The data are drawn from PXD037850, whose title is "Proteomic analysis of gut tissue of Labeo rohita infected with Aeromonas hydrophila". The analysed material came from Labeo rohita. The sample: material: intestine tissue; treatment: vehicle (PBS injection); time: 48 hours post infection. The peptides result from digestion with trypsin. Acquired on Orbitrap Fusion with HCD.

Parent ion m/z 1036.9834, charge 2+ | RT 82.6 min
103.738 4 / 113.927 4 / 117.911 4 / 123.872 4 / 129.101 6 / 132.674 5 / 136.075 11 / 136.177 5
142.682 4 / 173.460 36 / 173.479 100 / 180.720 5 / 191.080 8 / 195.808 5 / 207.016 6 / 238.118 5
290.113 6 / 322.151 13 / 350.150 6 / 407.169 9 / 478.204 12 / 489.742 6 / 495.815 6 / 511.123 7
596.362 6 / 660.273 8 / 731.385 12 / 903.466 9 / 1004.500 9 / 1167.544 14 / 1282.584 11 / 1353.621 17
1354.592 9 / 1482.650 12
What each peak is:
y9	903.466
y10 +T	1004.500
y11 +Y	1167.544
y12 +D	1282.584
y13 +A	1353.621
y14 +E	1482.650
b2 +YW	350.150
b3 +G	407.169
b4 +A	478.204
a2	322.151
immonium Y	136.075
Peptide matches:
1. YWGAIEADYTGN[Deamidated]GGEVLTR	favoured
Observed mass: 2071.952 Da